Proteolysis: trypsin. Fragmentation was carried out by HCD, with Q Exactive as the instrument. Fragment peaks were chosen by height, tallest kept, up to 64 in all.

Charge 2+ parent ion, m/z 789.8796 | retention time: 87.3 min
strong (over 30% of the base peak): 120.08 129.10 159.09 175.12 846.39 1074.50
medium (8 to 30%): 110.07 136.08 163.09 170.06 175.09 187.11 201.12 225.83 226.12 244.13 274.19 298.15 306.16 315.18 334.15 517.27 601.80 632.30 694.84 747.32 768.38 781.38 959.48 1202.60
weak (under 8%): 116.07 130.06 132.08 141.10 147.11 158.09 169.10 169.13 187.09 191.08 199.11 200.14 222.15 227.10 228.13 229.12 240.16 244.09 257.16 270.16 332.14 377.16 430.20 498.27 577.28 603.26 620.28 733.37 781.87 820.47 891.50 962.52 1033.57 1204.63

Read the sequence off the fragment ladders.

The 2+ precursor at m/z 789.8796 corresponds to a neutral mass of 1577.745 Da.

y series (read from the C-terminus; start 19.018, water plus a proton):
y1 175.12: +156.10 = R
y2 274.19: +99.07 = V
y4 517.27: +243.08 = a gap that could be D + Q, or E + N
y5 632.30: +115.03 = D
y6 747.32: +115.02 = D
y7 846.39: +99.07 = V
y8 959.48: +113.09 = L/I
y9 1074.50: +115.02 = D
y10 1202.60: +128.10 = K
From the final y ion to the whole peptide (MH+): 376.15 = residues not identified by this step

b ions in order from the N-terminus, measured from a proton (1.007):
b1 191.08: +190.07 = F with the terminal +43.01
b2 377.16: +186.08 = W
b4 620.28: +243.12 = a gap that could be D + K, or G + W, or R + S
b5 733.37: +113.09 = L/I

So far the sequence reads (+43.01)-FWKDLVDD<gap 243.08>VR, with masses in place of the unread parts. Leu and Ile weigh the same, so both are written L.

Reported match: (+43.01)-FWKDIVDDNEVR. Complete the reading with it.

Gap 243.08 -> NE (243.086)
Whole peptide: calculated 1577.747 Da, measured 1577.745.

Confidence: highly likely
Fragment matches: 175.12 y(1), 274.19 y(2), 517.27 y(4), 632.30 y(5), 747.32 y(6), 846.39 y(7), 959.48 y(8), 1074.50 y(9), 1202.60 y(10), 601.80 y(10)++, 694.84 y(11)++, 191.08 b(1), 377.16 b(2), 620.28 b(4), 733.37 b(5), 158.09 y(1)-NH3, 257.16 y(2)-NH3, 603.26 b(4)-NH3, 163.09 a(1), 201.12 DI-CO internal, 229.12 DI internal, 244.09 NE internal, 244.13 KD internal, 315.18 WK internal, 120.08 imm F, 159.09 imm W